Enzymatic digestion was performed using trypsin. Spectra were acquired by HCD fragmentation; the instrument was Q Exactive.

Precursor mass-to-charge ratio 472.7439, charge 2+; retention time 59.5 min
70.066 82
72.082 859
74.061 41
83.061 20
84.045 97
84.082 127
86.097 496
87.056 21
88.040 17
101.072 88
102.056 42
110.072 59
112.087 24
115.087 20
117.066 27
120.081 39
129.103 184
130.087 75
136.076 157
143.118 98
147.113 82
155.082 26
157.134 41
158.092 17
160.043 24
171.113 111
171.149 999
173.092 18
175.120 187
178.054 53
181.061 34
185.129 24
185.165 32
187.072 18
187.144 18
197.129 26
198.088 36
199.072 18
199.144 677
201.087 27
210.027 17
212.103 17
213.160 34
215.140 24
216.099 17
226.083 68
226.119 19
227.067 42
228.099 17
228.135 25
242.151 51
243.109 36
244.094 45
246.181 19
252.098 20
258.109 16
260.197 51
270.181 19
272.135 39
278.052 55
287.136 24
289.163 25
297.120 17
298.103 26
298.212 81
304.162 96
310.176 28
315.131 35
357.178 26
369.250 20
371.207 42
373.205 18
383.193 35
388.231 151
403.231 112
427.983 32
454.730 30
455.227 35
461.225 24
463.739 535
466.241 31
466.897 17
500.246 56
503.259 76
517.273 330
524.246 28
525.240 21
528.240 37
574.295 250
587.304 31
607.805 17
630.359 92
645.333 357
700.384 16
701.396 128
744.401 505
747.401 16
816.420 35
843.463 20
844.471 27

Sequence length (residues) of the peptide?
Residue count: 8.

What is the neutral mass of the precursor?
By the relation M = (m/z − 1.00728) × 2, M is 943.473 Da.

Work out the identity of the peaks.
72.082 immonium V, 84.045 immonium E-H2O, 86.097 immonium L/I, 87.056 immonium N, 88.040 immonium D, 101.072 a1+, 102.056 immonium E, 112.087 immonium R-NH3, 158.092 y1-NH3+, 175.120 y1+, 216.099 a2+, 226.083 b2-H2O+, 227.067 b2-NH3+, 244.094 b2+, 287.136 a3+, 297.120 b3-H2O+, 298.103 b3-NH3+, 304.162 y2+, 315.131 b3+, 403.231 y3+, 463.739 precursor-H2O++, 500.246 y4-NH3+, 517.273 y4+, 524.246 b5-H2O+, 630.359 y5+, 701.396 y6+, 816.420 y7+

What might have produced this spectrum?
QDALNVER
Estimated confidence: 0.99
Also possible: none in contention
Probable co-eluting peptide: VVVAADVNR, 2+, precursor 471.77. Ions: 199.144 b2+, 289.163 y2+, 298.212 b3+, 369.250 b4+, 388.231 y3+, 503.259 y4+, 574.295 y5+, 645.333 y6+, 744.401 y7+